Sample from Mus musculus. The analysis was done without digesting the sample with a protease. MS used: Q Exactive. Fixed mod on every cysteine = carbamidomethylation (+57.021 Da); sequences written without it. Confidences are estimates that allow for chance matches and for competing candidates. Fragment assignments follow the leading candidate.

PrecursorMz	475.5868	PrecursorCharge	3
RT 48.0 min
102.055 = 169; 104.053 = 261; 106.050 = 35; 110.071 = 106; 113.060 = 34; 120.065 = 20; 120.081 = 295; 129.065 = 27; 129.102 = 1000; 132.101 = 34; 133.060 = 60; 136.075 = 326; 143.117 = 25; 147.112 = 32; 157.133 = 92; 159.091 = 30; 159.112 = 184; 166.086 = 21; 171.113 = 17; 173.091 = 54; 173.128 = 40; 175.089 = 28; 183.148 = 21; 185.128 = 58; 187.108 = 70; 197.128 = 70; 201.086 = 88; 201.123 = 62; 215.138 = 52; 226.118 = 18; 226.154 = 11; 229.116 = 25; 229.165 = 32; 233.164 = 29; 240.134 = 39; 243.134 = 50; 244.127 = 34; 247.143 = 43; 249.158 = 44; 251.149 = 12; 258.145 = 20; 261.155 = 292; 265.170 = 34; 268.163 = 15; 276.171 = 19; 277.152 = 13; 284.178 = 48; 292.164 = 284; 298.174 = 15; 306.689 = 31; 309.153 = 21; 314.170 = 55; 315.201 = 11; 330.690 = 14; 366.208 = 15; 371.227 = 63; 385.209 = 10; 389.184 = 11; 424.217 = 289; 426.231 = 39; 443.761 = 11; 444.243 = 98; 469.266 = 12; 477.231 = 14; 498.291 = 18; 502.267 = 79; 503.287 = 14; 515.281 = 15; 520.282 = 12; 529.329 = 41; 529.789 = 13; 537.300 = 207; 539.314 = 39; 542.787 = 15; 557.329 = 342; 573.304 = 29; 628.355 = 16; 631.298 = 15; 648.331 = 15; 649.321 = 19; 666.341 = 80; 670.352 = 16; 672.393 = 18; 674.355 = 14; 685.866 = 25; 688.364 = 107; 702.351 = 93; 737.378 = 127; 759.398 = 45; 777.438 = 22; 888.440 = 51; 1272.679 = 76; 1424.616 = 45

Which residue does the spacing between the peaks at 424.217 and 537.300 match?
Subtraction gives 113.083, which matches the residue mass of leucine or isoleucine (L/I) (113.084).

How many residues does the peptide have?
The peptide is 12 residues long.

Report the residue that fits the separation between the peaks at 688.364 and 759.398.
The gap equals 71.034 and corresponds to alanine (A), which has a residue mass of 71.037.

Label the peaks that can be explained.
133.06  y1
261.16  y2
424.22  y3
537.30  y4
666.34  y5
737.38  y6
187.11  b2
315.20  b3
444.24  b4
557.33  b5
688.36  b6
759.40  b7
888.44  b8
244.13  y2-NH3
648.33  y5-H2O
649.32  y5-NH3
298.17  b3-NH3
426.23  b4-H2O
539.31  b5-H2O
670.35  b6-H2O
159.11  a2
529.33  a5
173.09  int(AE-CO)
201.09  int(AE)
215.14  int(EI-CO)
240.13  int(KE-H2O)
243.13  int(EI)
249.16  int(IY-CO)
258.15  int(KE)
277.15  int(IY)
292.16  int(YK)
314.17  int(AEI)
371.23  int(KEI)
477.23  int(AEIY)
502.27  int(KEIM)
102.06  immonium E
104.05  immonium M
136.08  immonium Y

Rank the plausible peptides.
1) SVKEIMAEIYKN	99%

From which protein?
Cathepsin B (Ctsb, P10605), residues 235 to 246.

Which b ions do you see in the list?
b2, b3, b4, b5, b6, b7 and b8.

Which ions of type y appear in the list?
y1, y2, y3, y4, y5 and y6.